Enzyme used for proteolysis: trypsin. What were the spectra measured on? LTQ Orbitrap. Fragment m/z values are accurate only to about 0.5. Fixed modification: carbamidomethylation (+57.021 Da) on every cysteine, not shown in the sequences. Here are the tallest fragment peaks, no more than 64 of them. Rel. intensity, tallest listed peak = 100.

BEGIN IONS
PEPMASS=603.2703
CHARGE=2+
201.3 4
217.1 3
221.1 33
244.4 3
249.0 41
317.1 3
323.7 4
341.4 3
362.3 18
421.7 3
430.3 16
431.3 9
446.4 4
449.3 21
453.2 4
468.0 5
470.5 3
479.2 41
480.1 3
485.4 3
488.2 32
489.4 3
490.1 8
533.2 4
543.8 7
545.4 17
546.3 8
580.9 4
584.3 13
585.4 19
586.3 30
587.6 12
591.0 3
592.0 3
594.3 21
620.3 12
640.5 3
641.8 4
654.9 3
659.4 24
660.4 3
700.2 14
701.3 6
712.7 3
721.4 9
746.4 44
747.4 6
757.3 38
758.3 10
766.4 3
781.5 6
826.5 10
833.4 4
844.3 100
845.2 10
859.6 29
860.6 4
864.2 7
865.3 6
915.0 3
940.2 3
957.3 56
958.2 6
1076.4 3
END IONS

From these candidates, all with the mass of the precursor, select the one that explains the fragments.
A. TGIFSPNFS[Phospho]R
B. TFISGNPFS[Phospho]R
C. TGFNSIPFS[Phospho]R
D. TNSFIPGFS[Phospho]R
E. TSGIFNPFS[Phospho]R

Best fit: B
Matched b and y fragment ions: 4 for A, 12 for B, 4 for C, 4 for D and 5 for E.

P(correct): 0.99
Ion assignments: 586.3 y4, 700.2 y5, 757.3 y6, 844.3 y7, 957.3 y8, 479.2 y8++, 249.0 b2, 362.3 b3, 449.3 b4, 620.3 b6, 659.4 y6-H3PO4, 746.4 y7-H3PO4, 859.6 y8-H3PO4, 430.3 y8-H3PO4++, 221.1 a2, 488.2 y4-H3PO4 or b5-H2O, 594.3 precursor-H2O++, 660.4 y6-H3PO4 isotope, 701.3 y5 isotope, 747.4 y7-H3PO4 isotope, 758.3 y6 isotope, 845.2 y7 isotope, 860.6 y8-H3PO4 isotope, 958.2 y8 isotope